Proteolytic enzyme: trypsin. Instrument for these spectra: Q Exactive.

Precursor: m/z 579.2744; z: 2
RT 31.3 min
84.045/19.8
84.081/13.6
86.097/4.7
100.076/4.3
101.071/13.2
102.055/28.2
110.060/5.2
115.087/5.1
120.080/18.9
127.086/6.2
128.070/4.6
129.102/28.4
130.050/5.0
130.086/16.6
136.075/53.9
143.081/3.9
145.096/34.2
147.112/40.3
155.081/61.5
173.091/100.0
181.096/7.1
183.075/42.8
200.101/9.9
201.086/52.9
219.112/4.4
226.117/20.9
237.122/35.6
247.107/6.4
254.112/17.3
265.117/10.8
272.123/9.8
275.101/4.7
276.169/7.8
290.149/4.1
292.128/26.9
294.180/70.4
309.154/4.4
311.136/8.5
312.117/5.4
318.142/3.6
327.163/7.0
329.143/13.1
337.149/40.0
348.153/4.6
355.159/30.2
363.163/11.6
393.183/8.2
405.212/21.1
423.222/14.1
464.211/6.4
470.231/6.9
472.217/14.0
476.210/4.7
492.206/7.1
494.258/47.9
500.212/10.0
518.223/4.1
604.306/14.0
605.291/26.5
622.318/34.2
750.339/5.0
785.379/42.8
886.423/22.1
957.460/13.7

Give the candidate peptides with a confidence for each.
EAATYQAEFK
Confidence in the match: firm

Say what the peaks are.
173.091 a2, 294.180 y2, 136.075 Imm-Y, 201.086 b2, 494.258 y4, 183.075 b2-H2O, 785.379 y6, 147.112 y1, 237.122 int. TY-CO, 622.318 y5, 355.159 b4-H2O, 129.102 y1-H2O, 102.055 a1, 292.128 int. YQ, 605.291 y5-NH3, 886.423 y7, 405.212 y3-H2O, 84.045 Imm-E-H2O, 120.080 Imm-F, 254.112 b3-H2O, 130.086 y1-NH3, 423.222 y3, 604.306 y5-H2O, 957.460 y8, 84.081 Imm-K-NH3, 101.071 Imm-Q, 329.143 int. QAE, 363.163 int. YQA, 265.117 int. TY, 200.101 int. QA, 272.123 b3, 311.136 int. QAE-H2O, 276.169 y2-H2O, 492.206 int. YQAE, 470.231 y8-H2O++, 464.211 int. ATYQ, 247.107 int. TY-H2O, 115.087 int. AA-CO, 476.210 int. QAEF, 348.153 int. AEF, 518.223 b5-H2O, 143.081 int. AA

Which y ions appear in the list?
y1, y2, y3, y4, y5, y6, y7 and y8.

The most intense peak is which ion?
m/z 173.091 is due to a2, that is, the first 2 residues (EA), charge 1+, minus CO.

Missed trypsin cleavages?
No, none.

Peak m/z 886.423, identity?
The peak at m/z 886.423 is the ion y7, which here means the last 7 residues (TYQAEFK), charge 1+.